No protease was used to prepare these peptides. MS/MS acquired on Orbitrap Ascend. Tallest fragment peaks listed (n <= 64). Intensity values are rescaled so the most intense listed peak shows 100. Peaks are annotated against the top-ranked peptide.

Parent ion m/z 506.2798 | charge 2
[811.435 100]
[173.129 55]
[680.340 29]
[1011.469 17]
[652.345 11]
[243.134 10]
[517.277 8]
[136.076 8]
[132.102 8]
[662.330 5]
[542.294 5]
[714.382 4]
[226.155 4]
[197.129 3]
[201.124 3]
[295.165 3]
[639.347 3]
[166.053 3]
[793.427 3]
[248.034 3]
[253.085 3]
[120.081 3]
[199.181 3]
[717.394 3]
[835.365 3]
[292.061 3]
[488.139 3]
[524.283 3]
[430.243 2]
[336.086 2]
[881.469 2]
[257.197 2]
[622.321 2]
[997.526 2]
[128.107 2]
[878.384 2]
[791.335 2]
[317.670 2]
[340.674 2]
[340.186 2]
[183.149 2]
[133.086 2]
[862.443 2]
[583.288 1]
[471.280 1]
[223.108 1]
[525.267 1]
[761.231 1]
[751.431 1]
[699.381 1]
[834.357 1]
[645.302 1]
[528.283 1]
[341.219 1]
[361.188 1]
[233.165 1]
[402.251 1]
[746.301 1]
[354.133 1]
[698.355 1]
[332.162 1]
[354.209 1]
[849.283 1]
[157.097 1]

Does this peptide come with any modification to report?
None to report.

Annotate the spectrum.
120.08 → imm F
132.10 → y1
136.08 → imm Y
173.13 → a2
201.12 → b2
226.16 → internal-PK
295.17 → y2
430.24 → internal-PKGF
517.28 → internal-PKGFS
680.34 → internal-PKGFSY
699.38 → b7-H2O
714.38 → y6
717.39 → b7
793.43 → y7-H2O
811.44 → y7
862.44 → b8-H2O

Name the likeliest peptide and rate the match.
SIPKGFSYL (prob. 98%)

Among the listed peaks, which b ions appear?
b2 and b7.

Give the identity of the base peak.
That's y7 at m/z 811.435, in other words the last 7 residues (PKGFSYL), charge 1+.

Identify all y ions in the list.
y1, y2, y6 and y7.